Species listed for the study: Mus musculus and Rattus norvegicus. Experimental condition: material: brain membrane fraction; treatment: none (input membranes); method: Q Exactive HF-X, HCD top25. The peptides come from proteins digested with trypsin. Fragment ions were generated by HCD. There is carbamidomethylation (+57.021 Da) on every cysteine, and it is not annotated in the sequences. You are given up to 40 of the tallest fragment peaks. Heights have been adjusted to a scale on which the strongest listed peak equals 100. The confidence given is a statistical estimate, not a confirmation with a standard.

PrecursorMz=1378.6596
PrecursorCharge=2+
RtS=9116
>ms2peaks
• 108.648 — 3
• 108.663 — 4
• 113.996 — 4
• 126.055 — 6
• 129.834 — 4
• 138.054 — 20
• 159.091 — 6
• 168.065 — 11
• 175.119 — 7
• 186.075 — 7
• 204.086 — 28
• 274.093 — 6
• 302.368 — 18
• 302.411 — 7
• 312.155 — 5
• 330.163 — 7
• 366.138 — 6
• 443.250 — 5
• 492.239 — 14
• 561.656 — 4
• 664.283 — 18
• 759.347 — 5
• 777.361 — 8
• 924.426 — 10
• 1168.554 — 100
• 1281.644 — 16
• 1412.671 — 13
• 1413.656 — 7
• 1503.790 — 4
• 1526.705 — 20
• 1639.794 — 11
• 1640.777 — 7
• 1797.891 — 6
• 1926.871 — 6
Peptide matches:
1. VTEIDNSAESAINMLPFFLGDWMR	confident
Mods: none; Theoretical neutral mass: 2755.2986 Da; Bond coverage: 15 of 23; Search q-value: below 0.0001; Observed mass: 2755.305 Da; Residues the ladder does not order: V1-E3, D5-S7, S10-A11, P16-F17, G20-D21, W22-M23
Annotated peaks: [(159.09, "immonium W"), (175.12, "y1"), (312.16, "b3-H2O"), (330.16, "b3"), (443.25, "b4"), (492.24, "y3"), (664.28, "y5"), (759.35, "b7"), (777.36, "y6"), (924.43, "y7"), (1168.55, "y9"), (1281.64, "y10"), (1412.67, "y11"), (1413.66, "y11 iso1"), (1526.71, "y12"), (1639.79, "y13"), (1640.78, "y13 iso1"), (1797.89, "y15"), (1926.87, "y16")]